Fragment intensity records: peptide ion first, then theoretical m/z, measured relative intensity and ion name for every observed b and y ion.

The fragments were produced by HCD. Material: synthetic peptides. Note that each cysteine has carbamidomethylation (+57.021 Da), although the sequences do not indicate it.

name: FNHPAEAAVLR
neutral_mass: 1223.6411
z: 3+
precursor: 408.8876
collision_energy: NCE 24
mass: [175.119, 194.139, 229.658, 262.119, 265.176, 284.137, 288.203, 348.659, 384.177, 387.271, 399.178, 413.743, 419.696, 458.309, 482.272, 496.230, 529.346, 539.294, 567.267, 658.388, 696.310, 729.425, 767.347, 826.478, 838.384]
rel: [18.0, 11.0, 8.0, 2.0, 5.0, 6.0, 62.0, 15.0, 13.0, 100.0, 33.0, 12.0, 2.0, 91.0, 7.0, 4.0, 57.0, 28.0, 19.0, 18.0, 39.0, 5.0, 34.0, 27.0, 15.0]
label: ["y1", "y3++", "y4++", "b2", "y5++", "b5++", "y2", "b6++", "b7++", "y3", "b3", "y8++", "b8++", "y4", "y9++", "b4", "y5", "y10++", "b5", "y6", "b6", "y7", "b7", "y8", "b8"]

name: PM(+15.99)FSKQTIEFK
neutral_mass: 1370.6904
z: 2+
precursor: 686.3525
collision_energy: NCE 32
mass: [147.113, 245.095, 294.181, 392.164, 418.702, 423.224, 447.258, 475.244, 479.196, 490.774, 536.308, 539.766, 564.308, 607.291, 613.300, 637.356, 637.826, 735.349, 765.414, 836.397, 893.509, 949.481, 980.541, 1078.524, 1127.609, 1225.592, 1274.645]
rel: [44.0, 81.0, 100.0, 16.0, 5.0, 24.0, 3.0, 2.0, 10.0, 2.0, 12.0, 3.0, 13.0, 8.0, 5.0, 22.0, 32.0, 7.0, 19.0, 9.0, 21.0, 7.0, 41.0, 18.0, 64.0, 4.0, 5.0]
label: ["y1", "b2", "y2", "b3", "b7++", "y3", "y7++", "b8++", "b4", "y8++", "y4", "b9++", "y9++", "b5", "b10++", "y5", "y10++", "b6", "y6", "b7", "y7", "b8", "y8", "b9", "y9", "b10", "y10"]

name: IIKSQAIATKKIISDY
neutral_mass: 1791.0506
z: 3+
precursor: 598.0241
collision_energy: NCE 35
mass: [182.081, 227.175, 297.108, 355.270, 384.140, 442.302, 484.277, 497.224, 591.882, 611.856, 641.398, 648.424, 719.401, 738.403, 754.482, 783.448, 839.991, 866.498, 967.546, 1038.583, 1054.662, 1151.667, 1182.757, 1222.704]
rel: [100.0, 29.0, 34.0, 8.0, 17.0, 5.0, 9.0, 6.0, 34.0, 7.0, 32.0, 10.0, 28.0, 12.0, 5.0, 68.0, 13.0, 15.0, 16.0, 28.0, 12.0, 7.0, 4.0, 7.0]
label: ["y1", "b2", "y2", "b3", "y3", "b4", "y8++", "y4", "b11++", "y11++", "b6", "b12++", "y13++", "y6", "b7", "y14++", "y15++", "y7", "y8", "y9", "b10", "y10", "b11", "y11"]

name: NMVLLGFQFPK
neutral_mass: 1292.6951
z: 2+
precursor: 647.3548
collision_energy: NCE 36
mass: [147.113, 244.166, 246.091, 345.159, 391.234, 519.293, 666.361, 723.382, 836.466, 949.551, 1048.619]
rel: [21.0, 70.0, 100.0, 94.0, 34.0, 5.0, 6.0, 37.0, 31.0, 30.0, 5.0]
label: ["y1", "y2", "b2", "b3", "y3", "y4", "y5", "y6", "y7", "y8", "y9"]

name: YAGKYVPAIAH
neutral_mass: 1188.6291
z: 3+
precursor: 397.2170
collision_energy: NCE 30
mass: [156.077, 227.114, 235.108, 254.648, 292.129, 340.198, 411.235, 420.224, 449.761, 478.272, 508.288, 513.790, 583.287, 607.356, 682.356, 770.420]
rel: [94.0, 77.0, 45.0, 73.0, 7.0, 26.0, 44.0, 19.0, 3.0, 4.0, 100.0, 6.0, 28.0, 13.0, 8.0, 9.0]
label: ["y1", "y2", "b2", "y5++", "b3", "y3", "y4", "b4", "y8++", "y9++", "y5", "y10++", "b5", "y6", "b6", "y7"]

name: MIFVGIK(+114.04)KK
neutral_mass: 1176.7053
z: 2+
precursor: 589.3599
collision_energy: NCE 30
mass: [147.113, 245.132, 275.208, 344.229, 392.200, 393.763, 467.298, 491.269, 517.346, 523.840, 548.290, 630.430, 661.374, 687.451, 786.520, 903.512, 933.588, 1046.672]
rel: [5.0, 59.0, 6.0, 4.0, 41.0, 10.0, 86.0, 4.0, 15.0, 21.0, 3.0, 10.0, 3.0, 87.0, 46.0, 2.0, 100.0, 7.0]
label: ["y1", "b2", "y2", "y5++", "b3", "y6++", "y7++", "b4", "y3", "y8++", "b5", "y4", "b6", "y5", "y6", "b7", "y7", "y8"]

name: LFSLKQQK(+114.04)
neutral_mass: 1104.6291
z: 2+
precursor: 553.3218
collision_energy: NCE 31
mass: [261.160, 348.192, 379.730, 389.214, 423.246, 461.276, 496.780, 517.273, 589.371, 645.368, 717.429, 758.452, 845.488, 992.552]
rel: [48.0, 12.0, 1.0, 9.0, 6.0, 1.0, 12.0, 8.0, 2.0, 29.0, 5.0, 15.0, 100.0, 17.0]
label: ["b2", "b3", "y5++", "y2", "y6++", "b4", "y7++", "y3", "b5", "y4", "b6", "y5", "b7", "y7"]

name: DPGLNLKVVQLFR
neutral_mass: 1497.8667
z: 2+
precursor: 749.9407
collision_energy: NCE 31
mass: [175.119, 213.087, 270.108, 322.187, 383.193, 435.271, 558.848, 563.330, 615.390, 643.901, 662.398, 692.427, 738.414, 761.467, 837.483, 936.551, 1064.610, 1116.689, 1177.694, 1229.773, 1286.794, 1324.762]
rel: [9.0, 9.0, 26.0, 10.0, 22.0, 11.0, 13.0, 19.0, 6.0, 12.0, 26.0, 100.0, 13.0, 40.0, 7.0, 7.0, 3.0, 41.0, 2.0, 4.0, 8.0, 1.0]
label: ["y1", "b2", "b3", "y2", "b4", "y3", "y9++", "y4", "y10++", "y11++", "y5", "y12++", "b7", "y6", "b8", "b9", "b10", "y9", "b11", "y10", "y11", "b12"]

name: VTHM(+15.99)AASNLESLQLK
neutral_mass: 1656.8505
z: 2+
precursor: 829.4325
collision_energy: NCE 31
mass: [147.113, 201.123, 260.197, 338.182, 388.255, 414.687, 471.229, 485.218, 501.340, 535.750, 556.255, 579.266, 588.372, 627.292, 660.845, 714.324, 717.414, 729.375, 779.898, 828.367, 830.498, 941.451, 944.541, 1031.573, 1070.494, 1102.610, 1157.526, 1173.647, 1270.610, 1320.683, 1398.668, 1457.742]
rel: [22.0, 11.0, 39.0, 70.0, 24.0, 2.0, 8.0, 29.0, 12.0, 8.0, 25.0, 12.0, 33.0, 23.0, 5.0, 6.0, 17.0, 100.0, 21.0, 9.0, 13.0, 12.0, 16.0, 43.0, 13.0, 48.0, 9.0, 76.0, 4.0, 32.0, 7.0, 3.0]
label: ["y1", "b2", "y2", "b3", "y3", "b8++", "b9++", "b4", "y4", "b10++", "b5", "b11++", "y5", "b6", "y12++", "b7", "y6", "y13++", "y14++", "b8", "y7", "b9", "y8", "y9", "b10", "y10", "b11", "y11", "b12", "y12", "b13", "y13"]

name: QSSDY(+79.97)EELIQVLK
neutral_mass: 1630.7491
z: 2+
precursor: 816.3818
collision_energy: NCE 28
mass: [147.113, 216.098, 260.197, 359.265, 487.324, 600.408, 708.837, 713.492, 842.535, 971.577, 1214.607, 1329.634, 1416.666]
rel: [41.0, 15.0, 48.0, 33.0, 100.0, 75.0, 13.0, 45.0, 31.0, 58.0, 37.0, 35.0, 35.0]
label: ["y1", "b2", "y2", "y3", "y4", "y5", "y11++", "y6", "y7", "y8", "y9", "y10", "y11"]